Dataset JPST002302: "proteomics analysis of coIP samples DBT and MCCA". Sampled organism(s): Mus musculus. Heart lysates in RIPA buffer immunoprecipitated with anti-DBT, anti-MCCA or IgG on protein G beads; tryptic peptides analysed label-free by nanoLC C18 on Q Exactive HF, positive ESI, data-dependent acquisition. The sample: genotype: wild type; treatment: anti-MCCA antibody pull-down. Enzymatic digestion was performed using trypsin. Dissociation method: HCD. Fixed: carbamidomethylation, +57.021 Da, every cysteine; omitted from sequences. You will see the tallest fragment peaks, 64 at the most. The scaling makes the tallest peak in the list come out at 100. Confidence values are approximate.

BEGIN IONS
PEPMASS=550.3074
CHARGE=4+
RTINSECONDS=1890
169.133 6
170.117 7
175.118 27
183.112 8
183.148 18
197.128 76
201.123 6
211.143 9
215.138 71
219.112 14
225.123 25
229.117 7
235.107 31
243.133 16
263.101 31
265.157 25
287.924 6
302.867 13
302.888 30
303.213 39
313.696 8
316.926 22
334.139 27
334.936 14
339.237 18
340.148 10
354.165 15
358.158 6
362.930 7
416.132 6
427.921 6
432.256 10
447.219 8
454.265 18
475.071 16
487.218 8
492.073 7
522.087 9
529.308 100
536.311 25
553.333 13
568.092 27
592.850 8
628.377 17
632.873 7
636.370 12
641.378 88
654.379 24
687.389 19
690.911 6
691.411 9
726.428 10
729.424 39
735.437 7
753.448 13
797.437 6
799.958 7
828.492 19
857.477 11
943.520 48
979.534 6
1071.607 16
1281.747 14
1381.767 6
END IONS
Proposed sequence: EIELDFAVPLKDVTVPEKR - confident
Modifications: none
Theoretical neutral mass: 2197.1994 Da
Error: +0.5 ppm
Backbone bonds with an ion: 16 of 18
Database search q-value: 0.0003
Protein: Titin (Ttn, A2ASS6)
Species: Mus musculus
Order not shown by the fragments: E1-I2, E3-L4
Assignments: 169.133 -> VP-CO internal, 175.118 -> y1, 183.112 -> VT-H2O internal, 183.148 -> PL-CO internal, 197.128 -> VP internal, 201.123 -> VT internal, 211.143 -> PL internal, 215.138 -> a2, 219.112 -> FA internal, 225.123 -> b2-H2O, 229.117 -> LD internal, 235.107 -> DF-CO internal, 243.133 -> b2, 263.101 -> DF internal, 265.157 -> y4²⁺, 303.213 -> y2, 334.139 -> DFA internal, 339.237 -> PLK internal, 340.148 -> ELD-H2O internal, 354.165 -> b3-H2O, 358.158 -> ELD internal, 427.921 -> y11³⁺, 432.256 -> y3, 447.219 -> LDFA internal, 454.265 -> PLKD internal, 529.308 -> y4, 536.311 -> y9²⁺, 553.333 -> PLKDV internal, 592.850 -> y10²⁺, 628.377 -> y5, 641.378 -> y11²⁺, 654.379 -> PLKDVT internal, 690.911 -> y12²⁺, 691.411 -> y12²⁺+i, 726.428 -> y13²⁺, 729.424 -> y6, 799.958 -> y14²⁺, 828.492 -> y7, 857.477 -> y15²⁺, 943.520 -> y8, 1071.607 -> y9, 1281.747 -> y11